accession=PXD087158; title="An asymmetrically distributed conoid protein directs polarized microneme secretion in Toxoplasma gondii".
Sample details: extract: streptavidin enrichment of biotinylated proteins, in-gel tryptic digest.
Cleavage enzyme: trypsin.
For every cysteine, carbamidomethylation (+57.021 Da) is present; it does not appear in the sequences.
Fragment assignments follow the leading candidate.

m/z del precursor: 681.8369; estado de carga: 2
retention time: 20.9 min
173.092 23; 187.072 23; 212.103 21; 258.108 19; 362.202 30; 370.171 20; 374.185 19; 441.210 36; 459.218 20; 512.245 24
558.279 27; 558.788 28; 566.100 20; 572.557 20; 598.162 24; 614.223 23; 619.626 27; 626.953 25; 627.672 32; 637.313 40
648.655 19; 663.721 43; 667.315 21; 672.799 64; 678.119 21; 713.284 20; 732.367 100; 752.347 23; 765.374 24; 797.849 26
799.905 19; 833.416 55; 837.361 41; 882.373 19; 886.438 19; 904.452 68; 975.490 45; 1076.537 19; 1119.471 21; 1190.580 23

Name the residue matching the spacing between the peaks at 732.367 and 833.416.
Between the peaks lies a gap of 101.049, matching threonine (T), for which the residue mass is 101.048.

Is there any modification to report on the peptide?
Negative.

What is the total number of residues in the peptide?
The peptide has 14 residues.

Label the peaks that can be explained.
m/z 173.09: b2
m/z 212.10: b3-H2O
m/z 362.20: y3
m/z 370.17: b5-H2O
m/z 441.21: b6-H2O
m/z 459.22: b6
m/z 512.25: b7-H2O
m/z 558.28: y11-H2O++
m/z 637.31: y13-H2O++
m/z 732.37: y6
m/z 833.42: y7
m/z 886.44: y8-H2O
m/z 904.45: y8
m/z 975.49: y9
m/z 1076.54: y10
m/z 1190.58: y12

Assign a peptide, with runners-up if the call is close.
ATGGTAATPSWSQK
Match probability: 0.99

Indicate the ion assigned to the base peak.
m/z 732.367 is labelled y6, which refers to the last 6 residues (PSWSQK), charge 1+.